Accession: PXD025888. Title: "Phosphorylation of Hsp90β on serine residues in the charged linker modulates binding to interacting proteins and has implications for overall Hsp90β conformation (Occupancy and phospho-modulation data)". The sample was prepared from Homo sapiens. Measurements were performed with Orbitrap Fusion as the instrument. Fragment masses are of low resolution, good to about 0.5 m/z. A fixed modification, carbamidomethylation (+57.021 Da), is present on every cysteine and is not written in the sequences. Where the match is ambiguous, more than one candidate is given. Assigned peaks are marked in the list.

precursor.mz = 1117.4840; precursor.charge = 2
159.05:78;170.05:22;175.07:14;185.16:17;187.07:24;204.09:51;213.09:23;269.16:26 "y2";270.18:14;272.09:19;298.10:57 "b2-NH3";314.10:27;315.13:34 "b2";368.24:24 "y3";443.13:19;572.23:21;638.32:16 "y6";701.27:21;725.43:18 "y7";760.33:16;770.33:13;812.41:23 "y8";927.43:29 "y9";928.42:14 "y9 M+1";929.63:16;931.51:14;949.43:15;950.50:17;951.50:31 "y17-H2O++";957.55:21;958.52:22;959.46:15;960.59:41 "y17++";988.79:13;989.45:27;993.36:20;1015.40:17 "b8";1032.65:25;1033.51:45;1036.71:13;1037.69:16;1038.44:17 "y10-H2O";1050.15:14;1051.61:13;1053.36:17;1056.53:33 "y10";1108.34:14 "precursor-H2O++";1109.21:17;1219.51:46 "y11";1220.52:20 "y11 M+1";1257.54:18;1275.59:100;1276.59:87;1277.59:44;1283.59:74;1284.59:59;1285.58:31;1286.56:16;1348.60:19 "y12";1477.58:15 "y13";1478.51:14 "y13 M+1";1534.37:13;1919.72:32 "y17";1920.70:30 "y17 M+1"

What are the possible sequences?
WQPDTEEEYEDSSGNVVNK[Label:13C(6)15N(2)]
Probability correct: 0.99

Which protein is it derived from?
Splicing factor 3A subunit 3 (SF3A3, Q12874), residues 471 to 489.

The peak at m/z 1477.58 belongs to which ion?
The m/z 1477.58 peak is y13, meaning the last 13 residues (EEYEDSSGNVVNK), charge 1+.

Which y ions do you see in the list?
y2, y3, y6, y7, y8, y9, y10, y11, y12, y13 and y17.